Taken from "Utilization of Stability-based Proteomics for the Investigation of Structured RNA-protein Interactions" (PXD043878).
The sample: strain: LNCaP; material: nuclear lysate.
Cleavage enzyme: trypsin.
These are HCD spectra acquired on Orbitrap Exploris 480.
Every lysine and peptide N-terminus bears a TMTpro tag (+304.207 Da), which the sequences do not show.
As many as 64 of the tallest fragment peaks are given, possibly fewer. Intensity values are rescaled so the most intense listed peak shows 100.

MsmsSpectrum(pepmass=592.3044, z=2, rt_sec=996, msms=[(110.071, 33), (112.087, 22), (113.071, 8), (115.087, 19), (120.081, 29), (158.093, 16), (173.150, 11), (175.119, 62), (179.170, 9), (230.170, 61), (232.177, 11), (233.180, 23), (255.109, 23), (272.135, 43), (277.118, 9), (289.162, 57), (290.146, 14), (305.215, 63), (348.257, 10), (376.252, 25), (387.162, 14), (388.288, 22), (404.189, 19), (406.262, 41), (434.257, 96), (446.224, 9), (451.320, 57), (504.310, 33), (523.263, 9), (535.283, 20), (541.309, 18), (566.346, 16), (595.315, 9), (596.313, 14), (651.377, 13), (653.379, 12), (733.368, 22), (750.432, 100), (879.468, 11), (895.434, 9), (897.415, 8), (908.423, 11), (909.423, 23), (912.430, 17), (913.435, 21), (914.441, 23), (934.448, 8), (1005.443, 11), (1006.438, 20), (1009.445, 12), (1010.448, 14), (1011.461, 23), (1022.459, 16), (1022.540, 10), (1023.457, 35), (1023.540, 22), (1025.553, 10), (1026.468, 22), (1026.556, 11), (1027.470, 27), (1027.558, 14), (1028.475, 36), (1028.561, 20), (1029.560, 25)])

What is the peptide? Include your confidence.
AQFEDRN
Confidence in the match: near certain, 99%

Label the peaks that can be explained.
Imm-R-NH3: 112.087
Imm-F: 120.081
y2-NH3: 272.135
y2: 289.162
intact tag: 305.215
a1: 348.257
b1: 376.252
y3-NH3: 387.162
y3: 404.189
b2: 504.310
b3: 651.377